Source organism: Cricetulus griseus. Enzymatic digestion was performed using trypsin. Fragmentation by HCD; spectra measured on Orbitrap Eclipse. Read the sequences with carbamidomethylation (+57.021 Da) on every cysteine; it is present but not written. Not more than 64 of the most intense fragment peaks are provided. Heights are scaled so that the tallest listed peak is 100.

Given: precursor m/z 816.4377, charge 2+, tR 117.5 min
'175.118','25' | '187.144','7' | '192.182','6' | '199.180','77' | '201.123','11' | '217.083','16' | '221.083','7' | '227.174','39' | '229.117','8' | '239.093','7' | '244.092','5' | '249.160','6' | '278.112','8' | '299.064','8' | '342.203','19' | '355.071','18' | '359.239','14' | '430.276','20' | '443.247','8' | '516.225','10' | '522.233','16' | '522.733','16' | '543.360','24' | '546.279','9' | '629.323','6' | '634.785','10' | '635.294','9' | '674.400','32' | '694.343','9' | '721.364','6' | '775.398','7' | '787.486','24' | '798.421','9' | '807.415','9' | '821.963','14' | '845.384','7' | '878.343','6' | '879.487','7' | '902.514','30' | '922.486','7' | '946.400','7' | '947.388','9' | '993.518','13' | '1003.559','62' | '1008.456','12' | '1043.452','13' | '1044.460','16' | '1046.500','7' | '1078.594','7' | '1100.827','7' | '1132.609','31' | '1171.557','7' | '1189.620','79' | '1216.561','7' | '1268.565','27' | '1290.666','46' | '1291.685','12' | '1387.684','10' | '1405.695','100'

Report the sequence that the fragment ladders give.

The precursor m/z of 816.4377 at charge 2+ translates to a neutral mass of 1630.861 Da.

The y ladder begins at 19.018 (water plus a proton) and is read from the C-terminus:
y1 175.118: +156.100 = R
y3 359.239: +184.121 = maybe A + L/I; order not shown
y4 430.276: +71.037 = A
y5 543.360: +113.084 = L/I
y6 674.400: +131.040 = M
y7 787.486: +113.086 = L/I
y8 902.514: +115.028 = D
y9 1003.559: +101.045 = T
y10 1132.609: +129.050 = E
y11 1189.620: +57.011 = G
y12 1290.666: +101.046 = T
y13 1405.695: +115.029 = D
Remainder from the last y ion to MH+: 226.17 = a mass that would fit L/I + L/I

With a proton (1.007) as the starting point, the b ladder from the N-terminus reads:
b2 227.174: +226.167 = a mass that would fit L/I + L/I
b3 342.203: +115.029 = D
b4 443.247: +101.044 = T
b ion 845.384: +402.137 = a gap that this step does not resolve

That gives <gap 226.167>DTGETDLMLA<gap 184.121>R; these steps do not settle the rest. Read L as L or I.

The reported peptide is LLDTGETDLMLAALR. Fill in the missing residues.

LL weighs 226.168, for the gap of 226.167.
AL weighs 184.121, for the gap of 184.121.
Peptide mass: 1630.860 Da (calculated).

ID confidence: 99%
What each peak is: 1405.695 is y13+ | 1189.620 is y11+ | 199.180 is a2+ | 1003.559 is y9+ | 1290.666 is y12+ | 227.174 is b2+ | 674.400 is y6+ | 1132.609 is y10+ | 902.514 is y8+ | 175.118 is y1+ | 543.360 is y5+ | 787.486 is y7+ | 430.276 is y4+ | 342.203 is b3+ | 217.083 is int. DT | 359.239 is y3+ | 201.123 is int. LD-CO | 1387.684 is y13-H2O+ | 694.343 is y13-H2O++ | 229.117 is int. LD | 443.247 is b4+ | 845.384 is b8+